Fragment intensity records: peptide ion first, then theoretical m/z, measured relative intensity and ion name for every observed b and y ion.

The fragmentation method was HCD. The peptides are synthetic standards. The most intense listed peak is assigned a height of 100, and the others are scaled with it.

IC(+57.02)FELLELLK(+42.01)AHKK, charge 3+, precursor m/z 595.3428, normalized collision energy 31
    147.113	13 y1
    274.122	20 b2
    275.208	11 y2
    412.267	6 y3
    440.292	5 y7++
    483.304	22 y4
    550.233	19 b4
    561.356	12 y9++
    617.898	17 y10++
    653.409	31 y5
    663.317	6 b5
    682.419	23 y11++
    755.953	100 y12++
    766.493	33 y6
    835.969	93 y13++
    879.577	33 y7
    905.444	6 b7
    1008.620	42 y8
    1121.704	28 y9
    1234.788	20 y10
    1363.831	5 y11

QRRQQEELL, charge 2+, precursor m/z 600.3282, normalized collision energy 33
    132.102	17 y1
    245.186	27 y2
    285.167	20 b2
    349.196	8 b5++
    413.718	45 b6++
    441.268	9 b3
    478.239	100 b7++
    503.271	3 y4
    534.781	43 b8++
    536.299	4 y8++
    569.327	3 b4
    759.388	3 y6
    915.489	14 y7

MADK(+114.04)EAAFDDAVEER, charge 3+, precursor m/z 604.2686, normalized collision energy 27
    175.119	9 y1
    203.085	19 b2
    266.640	3 y4++
    304.162	18 y2
    318.112	5 b3
    380.668	4 b6++
    416.187	8 b7++
    417.185	3 y7++
    433.204	53 y3
    489.721	4 b8++
    490.720	8 y8++
    532.273	61 y4
    547.235	4 b9++
    560.250	5 b4
    603.310	46 y5
    626.278	3 y11++
    689.292	10 b5
    718.337	67 y6
    747.347	8 y12++
    760.329	22 b6
    804.860	17 y13++
    831.367	55 b7
    833.364	100 y7
    840.379	16 y14++
    978.435	8 b8
    980.432	52 y8
    1051.469	16 y9
    1093.462	2 b9
    1122.506	11 y10
    1251.549	5 y11
    1279.526	7 b11

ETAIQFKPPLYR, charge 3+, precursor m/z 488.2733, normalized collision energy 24
    175.119	2 y1
    231.098	5 b2
    274.663	2 y4++
    302.135	2 b3
    323.190	46 y5++
    338.182	4 y2
    387.237	18 y6++
    451.266	4 y3
    460.771	28 y7++
    524.801	100 y8++
    548.319	31 y4
    581.343	42 y9++
    616.861	67 y10++
    645.372	87 y5
    667.385	11 y11++
    773.467	5 y6
    920.535	4 y7

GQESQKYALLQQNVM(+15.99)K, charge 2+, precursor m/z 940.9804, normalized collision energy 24
    294.148	73 y2
    315.130	9 b3
    393.217	18 y3
    507.260	36 y4
    530.221	36 b5
    635.318	55 y5
    658.315	45 b6
    763.377	82 y6
    783.919	55 y13++
    794.410	18 b14++
    821.379	82 b7
    848.440	45 y14++
    867.928	36 b15++
    876.461	100 y7
    892.416	73 b8
    989.545	55 y8
    1005.500	91 b9
    1060.582	82 y9
    1118.584	82 b10
    1223.645	100 y10
    1246.643	55 b11
    1351.740	27 y11
    1374.701	9 b12
    1587.812	9 b14

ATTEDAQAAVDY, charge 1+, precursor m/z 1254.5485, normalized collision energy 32
    173.092	18 b2
    274.140	7 b3
    297.108	30 y2
    403.182	18 b4
    467.214	18 y4
    518.209	81 b5
    589.246	69 b6
    717.305	65 b7
    788.342	100 b8
    859.379	30 b9

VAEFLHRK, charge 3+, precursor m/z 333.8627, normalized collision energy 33
    147.113	39 y1
    171.113	11 b2
    220.640	16 y3++
    277.182	16 y4++
    303.214	29 y2
    350.716	23 y5++
    415.238	5 y6++
    440.273	100 y3
    450.756	8 y7++
    553.357	70 y4
    700.425	67 y5
    829.468	10 y6